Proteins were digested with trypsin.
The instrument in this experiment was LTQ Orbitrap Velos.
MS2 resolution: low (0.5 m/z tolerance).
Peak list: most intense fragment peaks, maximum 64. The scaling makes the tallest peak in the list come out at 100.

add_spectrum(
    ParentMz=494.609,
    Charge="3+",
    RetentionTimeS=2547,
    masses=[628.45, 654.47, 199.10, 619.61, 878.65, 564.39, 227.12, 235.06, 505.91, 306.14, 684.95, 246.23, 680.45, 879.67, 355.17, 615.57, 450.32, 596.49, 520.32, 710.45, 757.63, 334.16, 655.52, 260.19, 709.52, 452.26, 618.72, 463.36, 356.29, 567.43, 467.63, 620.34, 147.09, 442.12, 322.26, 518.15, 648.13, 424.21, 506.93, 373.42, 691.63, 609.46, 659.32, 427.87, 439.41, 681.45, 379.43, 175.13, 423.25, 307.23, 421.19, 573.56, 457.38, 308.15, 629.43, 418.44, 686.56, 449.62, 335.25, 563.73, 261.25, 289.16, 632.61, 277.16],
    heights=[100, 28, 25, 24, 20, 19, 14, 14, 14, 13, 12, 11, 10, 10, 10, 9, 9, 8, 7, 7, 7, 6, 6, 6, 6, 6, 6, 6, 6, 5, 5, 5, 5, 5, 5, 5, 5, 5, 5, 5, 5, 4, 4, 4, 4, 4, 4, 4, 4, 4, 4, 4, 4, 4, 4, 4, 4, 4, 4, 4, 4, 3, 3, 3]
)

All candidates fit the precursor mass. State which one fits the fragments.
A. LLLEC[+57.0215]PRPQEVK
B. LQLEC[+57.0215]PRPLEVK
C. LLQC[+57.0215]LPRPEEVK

Option C. Matching b and y ions: 9 for A, 7 for B and 11 for C.

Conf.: 99%
Annotation: {"628.45": "b5+ or y10++", "199.10": "a2+", "564.39": "y9++", "227.12": "b2+", "684.95": "y11++", "246.23": "y2+", "355.17": "b3+", "147.09": "y1+", "427.87": "y7++", "379.43": "y6++"}